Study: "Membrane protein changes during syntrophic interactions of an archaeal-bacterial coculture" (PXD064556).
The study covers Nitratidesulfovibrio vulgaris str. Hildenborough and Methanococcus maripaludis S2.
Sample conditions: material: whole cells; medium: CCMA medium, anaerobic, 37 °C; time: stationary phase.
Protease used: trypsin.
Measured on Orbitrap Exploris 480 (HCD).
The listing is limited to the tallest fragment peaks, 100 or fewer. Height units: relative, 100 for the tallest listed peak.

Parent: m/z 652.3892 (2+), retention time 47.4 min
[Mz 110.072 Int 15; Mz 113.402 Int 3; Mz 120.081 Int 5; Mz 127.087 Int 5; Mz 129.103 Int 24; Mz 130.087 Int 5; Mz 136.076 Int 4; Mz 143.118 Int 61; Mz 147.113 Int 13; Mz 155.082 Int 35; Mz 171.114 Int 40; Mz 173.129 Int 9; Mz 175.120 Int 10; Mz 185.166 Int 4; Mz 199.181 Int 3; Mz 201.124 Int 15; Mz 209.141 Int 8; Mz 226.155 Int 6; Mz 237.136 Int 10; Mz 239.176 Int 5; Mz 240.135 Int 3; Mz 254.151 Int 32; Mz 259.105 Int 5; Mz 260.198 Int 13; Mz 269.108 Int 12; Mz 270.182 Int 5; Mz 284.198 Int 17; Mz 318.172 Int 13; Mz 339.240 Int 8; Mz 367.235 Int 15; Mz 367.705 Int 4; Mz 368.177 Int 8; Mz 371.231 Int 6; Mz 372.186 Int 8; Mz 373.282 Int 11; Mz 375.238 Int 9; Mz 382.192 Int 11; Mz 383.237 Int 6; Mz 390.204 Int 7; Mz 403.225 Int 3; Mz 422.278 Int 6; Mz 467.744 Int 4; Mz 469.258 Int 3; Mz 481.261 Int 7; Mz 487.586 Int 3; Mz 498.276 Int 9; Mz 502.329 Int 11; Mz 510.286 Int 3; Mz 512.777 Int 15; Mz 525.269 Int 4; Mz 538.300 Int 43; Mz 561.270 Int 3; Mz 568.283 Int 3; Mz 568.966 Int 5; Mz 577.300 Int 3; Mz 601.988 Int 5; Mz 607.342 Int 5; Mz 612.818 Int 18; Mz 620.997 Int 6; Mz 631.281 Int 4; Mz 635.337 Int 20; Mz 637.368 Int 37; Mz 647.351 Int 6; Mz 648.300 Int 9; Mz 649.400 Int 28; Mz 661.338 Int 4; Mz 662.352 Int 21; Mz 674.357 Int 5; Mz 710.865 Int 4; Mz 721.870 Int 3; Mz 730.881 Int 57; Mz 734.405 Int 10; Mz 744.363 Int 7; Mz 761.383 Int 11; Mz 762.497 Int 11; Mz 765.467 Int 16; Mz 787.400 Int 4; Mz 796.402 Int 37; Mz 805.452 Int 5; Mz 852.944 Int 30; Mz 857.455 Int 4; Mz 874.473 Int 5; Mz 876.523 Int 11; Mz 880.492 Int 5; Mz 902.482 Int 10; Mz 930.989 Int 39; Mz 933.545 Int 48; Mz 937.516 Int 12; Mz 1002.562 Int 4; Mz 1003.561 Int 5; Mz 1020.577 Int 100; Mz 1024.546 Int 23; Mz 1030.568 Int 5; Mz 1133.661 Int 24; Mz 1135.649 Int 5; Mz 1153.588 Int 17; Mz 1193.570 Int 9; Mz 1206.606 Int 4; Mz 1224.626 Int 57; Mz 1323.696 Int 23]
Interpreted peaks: y1 at 147.113 | y2 at 260.198 | y3 at 373.282 | y4 at 502.329 | y5 at 649.400 | y7 at 876.523 | y8 at 933.545 | y9 at 1020.577 | y10 at 1133.661 | b2 at 171.114 | b3 at 284.198 | b4 at 371.231 | y1-H2O at 129.103 | y1-NH3 at 130.087 | y9-H2O at 1002.562 | b6-NH3 at 525.269 | b7-H2O at 637.368 | a2 at 143.118 | internal SGN at 259.105 | internal IFE at 390.204 | immonium F at 120.081
Assignment: GLLSGNIFEILK
Certainty: very strong
Intensity explained: 35%
Backbone bonds with an ion: 9 of 11
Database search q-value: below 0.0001
Organism: Methanococcus maripaludis
Observed mass: 1302.764 Da
Order not shown by the fragments: G1-L2, N6-I7